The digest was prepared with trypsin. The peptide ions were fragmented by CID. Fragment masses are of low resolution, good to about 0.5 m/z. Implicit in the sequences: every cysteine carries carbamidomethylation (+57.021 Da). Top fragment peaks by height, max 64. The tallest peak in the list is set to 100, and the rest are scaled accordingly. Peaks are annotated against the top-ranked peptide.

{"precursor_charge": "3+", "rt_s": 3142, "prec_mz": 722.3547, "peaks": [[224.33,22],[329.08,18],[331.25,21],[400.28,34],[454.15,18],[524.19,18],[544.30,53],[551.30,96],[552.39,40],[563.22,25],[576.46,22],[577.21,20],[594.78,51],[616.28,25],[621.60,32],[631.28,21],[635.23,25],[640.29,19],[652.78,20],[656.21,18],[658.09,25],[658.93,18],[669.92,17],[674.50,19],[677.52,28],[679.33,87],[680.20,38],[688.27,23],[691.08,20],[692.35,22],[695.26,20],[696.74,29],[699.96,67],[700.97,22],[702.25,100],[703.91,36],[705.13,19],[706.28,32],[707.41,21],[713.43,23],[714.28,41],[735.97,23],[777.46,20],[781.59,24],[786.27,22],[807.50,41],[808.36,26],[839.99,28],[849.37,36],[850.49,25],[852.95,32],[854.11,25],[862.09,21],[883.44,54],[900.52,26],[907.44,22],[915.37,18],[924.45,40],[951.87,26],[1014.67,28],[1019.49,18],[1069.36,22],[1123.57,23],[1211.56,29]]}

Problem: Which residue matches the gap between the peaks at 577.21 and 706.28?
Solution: The distance between the peaks is 129.07, which fits the residue mass of glutamate (E), 129.04.

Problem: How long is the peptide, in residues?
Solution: Residues: 19.

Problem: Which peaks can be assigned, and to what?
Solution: y4 454.15; y5 551.30; y6 679.33; y7 807.50; y11^2+ 621.60; b5 577.21; b6 706.28; b7 777.46; b8 924.45; b11 1211.56; y10-NH3 1123.57; b6-H2O 688.27; y5 13C 552.39; y6 13C 680.20; y7 13C 808.36

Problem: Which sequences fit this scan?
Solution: ALYQTEAFTADFQQPTEAK(+6.02) (99%)

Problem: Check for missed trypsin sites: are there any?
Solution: Missed sites: 0.

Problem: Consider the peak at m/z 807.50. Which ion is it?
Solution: The ion y7 gives the peak at m/z 807.50; it corresponds to the last 7 residues (QQPTEAK), charge 1+.

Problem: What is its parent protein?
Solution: Serine protease inhibitor A3K (Serpina3k, P07759), residues 158 to 176.

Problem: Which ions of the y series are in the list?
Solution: y4, y5, y6, y7 and y11.